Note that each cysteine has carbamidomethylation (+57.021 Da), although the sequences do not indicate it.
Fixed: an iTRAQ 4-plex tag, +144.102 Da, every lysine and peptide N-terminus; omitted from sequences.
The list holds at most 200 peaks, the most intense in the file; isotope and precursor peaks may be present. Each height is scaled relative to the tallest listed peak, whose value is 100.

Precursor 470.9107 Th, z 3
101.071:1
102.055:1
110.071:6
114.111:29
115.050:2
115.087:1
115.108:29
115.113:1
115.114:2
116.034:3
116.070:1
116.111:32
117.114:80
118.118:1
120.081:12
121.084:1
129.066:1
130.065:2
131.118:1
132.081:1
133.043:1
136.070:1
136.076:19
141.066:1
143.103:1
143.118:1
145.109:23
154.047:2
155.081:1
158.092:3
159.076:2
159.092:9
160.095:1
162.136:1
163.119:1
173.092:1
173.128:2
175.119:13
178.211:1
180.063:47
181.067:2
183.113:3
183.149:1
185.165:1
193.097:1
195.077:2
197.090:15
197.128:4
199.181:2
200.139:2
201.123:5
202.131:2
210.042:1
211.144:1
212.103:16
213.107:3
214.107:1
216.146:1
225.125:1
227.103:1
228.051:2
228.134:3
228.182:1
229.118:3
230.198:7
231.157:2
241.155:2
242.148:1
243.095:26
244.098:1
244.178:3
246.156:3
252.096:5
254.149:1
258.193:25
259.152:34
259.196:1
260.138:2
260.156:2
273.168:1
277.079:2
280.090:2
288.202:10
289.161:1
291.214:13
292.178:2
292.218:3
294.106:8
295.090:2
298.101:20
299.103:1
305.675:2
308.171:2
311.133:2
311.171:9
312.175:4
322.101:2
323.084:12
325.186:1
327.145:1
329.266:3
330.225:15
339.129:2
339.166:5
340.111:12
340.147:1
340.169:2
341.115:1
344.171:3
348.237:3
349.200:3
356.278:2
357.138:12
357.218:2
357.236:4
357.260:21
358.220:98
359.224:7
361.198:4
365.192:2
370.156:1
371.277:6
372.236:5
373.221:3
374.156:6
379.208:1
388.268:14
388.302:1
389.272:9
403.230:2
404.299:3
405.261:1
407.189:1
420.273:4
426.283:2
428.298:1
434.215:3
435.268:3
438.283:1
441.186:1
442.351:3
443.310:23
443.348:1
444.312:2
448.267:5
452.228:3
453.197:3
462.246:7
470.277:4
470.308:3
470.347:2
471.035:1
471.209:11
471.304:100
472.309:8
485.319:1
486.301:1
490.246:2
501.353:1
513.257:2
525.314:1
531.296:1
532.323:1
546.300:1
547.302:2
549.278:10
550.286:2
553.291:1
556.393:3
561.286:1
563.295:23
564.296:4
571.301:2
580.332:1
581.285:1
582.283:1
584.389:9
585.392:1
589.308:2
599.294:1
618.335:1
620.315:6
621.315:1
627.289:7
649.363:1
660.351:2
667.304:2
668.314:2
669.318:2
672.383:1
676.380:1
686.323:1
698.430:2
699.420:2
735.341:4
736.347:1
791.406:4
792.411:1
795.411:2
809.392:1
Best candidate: FGVDLDASTWR, probability 90%
Modifications: only the fixed ones; Elemental formula: C61[13C]3H95N16[15N]O19; Theoretical neutral mass: 1409.7061 Da; Precursor error: +2.9 ppm; Protein: Trifunctional purine biosynthetic protein adenosine-3 (Gart, Q64737); Protein positions: 698-708; Organism: Mus musculus; Observed mass: 1409.710 Da
Identified fragments: 175.119 = y1, 361.198 = y2, 462.246 = y3, 549.278 = y4, 620.315 = y5, 735.341 = y6, 292.178 = b1, 349.200 = b2, 448.267 = b3, 563.295 = b4, 676.380 = b5, 791.406 = b6, 158.092 = y1-NH3, 344.171 = y2-NH3, 420.273 = a3, 120.081 = Imm-F, 159.092 = Imm-W, 145.109 = tag ion, 114.111 = reporter, 115.108 = reporter, 115.113 = reporter, 115.114 = reporter, 116.111 = reporter, 117.114 = reporter, 118.118 = reporter isotope, 121.084 = Imm-F isotope, 160.095 = Imm-W isotope, 550.286 = y4 isotope, 564.296 = b4 isotope, 621.315 = y5 isotope, 736.347 = y6 isotope, 792.411 = b6 isotope

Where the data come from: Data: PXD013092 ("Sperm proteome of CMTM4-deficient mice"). Source species: Mus musculus. Recorded for this sample: material: sperm; itraq mix: Cmtm4 knockout and wild type. The digest was prepared with trypsin. MS used: Q Exactive.